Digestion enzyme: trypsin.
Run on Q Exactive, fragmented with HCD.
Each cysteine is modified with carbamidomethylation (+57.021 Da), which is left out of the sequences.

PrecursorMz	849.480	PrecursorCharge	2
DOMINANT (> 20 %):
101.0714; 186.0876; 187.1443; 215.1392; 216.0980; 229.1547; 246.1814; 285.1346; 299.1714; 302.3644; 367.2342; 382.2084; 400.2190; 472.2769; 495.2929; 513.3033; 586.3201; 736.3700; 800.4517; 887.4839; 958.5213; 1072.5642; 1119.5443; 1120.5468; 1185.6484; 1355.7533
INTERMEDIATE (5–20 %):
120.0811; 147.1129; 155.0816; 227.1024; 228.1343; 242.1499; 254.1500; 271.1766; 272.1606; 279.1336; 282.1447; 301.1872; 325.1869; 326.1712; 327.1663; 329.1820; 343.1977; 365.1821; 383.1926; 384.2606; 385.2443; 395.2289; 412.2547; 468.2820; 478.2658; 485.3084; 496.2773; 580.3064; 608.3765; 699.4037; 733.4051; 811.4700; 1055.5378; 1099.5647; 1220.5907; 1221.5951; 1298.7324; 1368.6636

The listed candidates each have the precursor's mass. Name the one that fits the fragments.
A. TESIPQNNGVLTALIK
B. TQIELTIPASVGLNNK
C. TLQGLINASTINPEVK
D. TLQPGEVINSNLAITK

Selected: C, TLQGLINASTINPEVK. Matches (b and y ions) = 1 for A, 3 for B, 17 for C and 4 for D.

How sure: 99%
Matched peaks: 147.1129 is y1, 246.1814 is y2, 472.2769 is y4, 586.3201 is y5, 699.4037 is y6, 800.4517 is y7, 887.4839 is y8, 958.5213 is y9, 1072.5642 is y10, 1185.6484 is y11, 1298.7324 is y12, 1355.7533 is y13, 215.1392 is b2, 343.1977 is b3, 400.2190 is b4, 513.3033 is b5, 811.4700 is b8, 229.1547 is y2-NH3, 1055.5378 is y10-NH3, 733.4051 is y14-H2O^2, 325.1869 is b3-H2O, 326.1712 is b3-NH3, 382.2084 is b4-H2O, 383.1926 is b4-NH3, 495.2929 is b5-H2O, 496.2773 is b5-NH3, 608.3765 is b6-H2O, 187.1443 is a2, 485.3084 is a5, 186.0876 is internal QG, 227.1024 is internal PE, 228.1343 is internal IN, 242.1499 is internal LQ, 299.1714 is internal LQG, 329.1820 is internal TIN, 412.2547 is internal LQGL, 101.0714 is immonium Q